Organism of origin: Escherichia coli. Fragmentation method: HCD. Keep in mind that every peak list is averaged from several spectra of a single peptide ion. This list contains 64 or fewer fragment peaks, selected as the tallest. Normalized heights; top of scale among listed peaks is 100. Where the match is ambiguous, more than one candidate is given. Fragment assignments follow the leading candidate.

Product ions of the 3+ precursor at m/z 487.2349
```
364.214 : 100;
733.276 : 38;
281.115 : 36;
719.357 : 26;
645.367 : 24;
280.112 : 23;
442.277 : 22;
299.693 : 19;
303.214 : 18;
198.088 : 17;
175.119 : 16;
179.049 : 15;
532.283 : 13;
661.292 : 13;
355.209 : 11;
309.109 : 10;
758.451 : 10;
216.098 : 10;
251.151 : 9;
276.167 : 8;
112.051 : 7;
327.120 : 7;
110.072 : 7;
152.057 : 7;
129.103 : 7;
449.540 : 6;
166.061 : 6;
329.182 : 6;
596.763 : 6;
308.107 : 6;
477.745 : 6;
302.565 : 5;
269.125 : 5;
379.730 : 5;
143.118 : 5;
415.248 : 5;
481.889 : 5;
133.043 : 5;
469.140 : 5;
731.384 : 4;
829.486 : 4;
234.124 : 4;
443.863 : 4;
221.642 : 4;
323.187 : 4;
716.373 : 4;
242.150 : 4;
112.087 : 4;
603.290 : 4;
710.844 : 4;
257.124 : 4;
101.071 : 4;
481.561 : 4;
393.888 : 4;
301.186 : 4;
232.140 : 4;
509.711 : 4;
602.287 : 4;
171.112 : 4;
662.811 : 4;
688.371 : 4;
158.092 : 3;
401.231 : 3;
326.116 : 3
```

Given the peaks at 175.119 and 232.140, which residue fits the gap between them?
The spacing of 57.021 matches glycine (G), whose residue mass is 57.021.

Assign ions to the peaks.
175.119 is y1+ +R | 232.140 is y2+ +G | 442.277 is y4+ +PI | 221.642 is y4++ | 299.693 is y5++ +R | 364.214 is y6++ +E | 449.540 is y11+++ | 251.151 is b2+ +IH | 733.276 is b6+ | 509.711 is b8++ +ER | 158.092 is y1-NH3+ | 355.209 is y6-H2O++ | 596.763 is y10-NH3++ | 481.561 is prec-NH3+++ | 110.072 is immonium H | 112.087 is immonium R-NH3 | 481.889 is prec-NH3+++ M+1

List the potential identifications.
#1 IHSEEDERPIGR with a sodium ion in place of a proton (+21.982 Da) (unlocalised) 0.99